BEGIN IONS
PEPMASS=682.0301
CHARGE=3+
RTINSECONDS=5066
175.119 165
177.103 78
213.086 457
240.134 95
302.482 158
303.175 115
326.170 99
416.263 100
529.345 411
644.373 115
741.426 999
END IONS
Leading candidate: FGTEEQKQELLPDLLAGR (confidence 0.90)
Modified residues: none
Formula: C90H146N24O30
Calculated mass: 2043.0637 Da
Intensity explained: 91%
Bond coverage: 6 of 17
Neutral mass: 2043.068 Da
Stretches of unproven order: F1-L11, A16-G17
Fragment ions: 741.426 = y7, 213.086 = internal PD, 529.345 = y5, 175.119 = y1, 644.373 = y6, 303.175 = y3, 416.263 = y4, 326.170 = internal LPD, 177.103 = a2

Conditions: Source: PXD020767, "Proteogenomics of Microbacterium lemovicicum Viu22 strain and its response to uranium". The sample was obtained from Microbacterium sp. LEw-1055. Cleaved with trypsin. Measured on Q Exactive HF.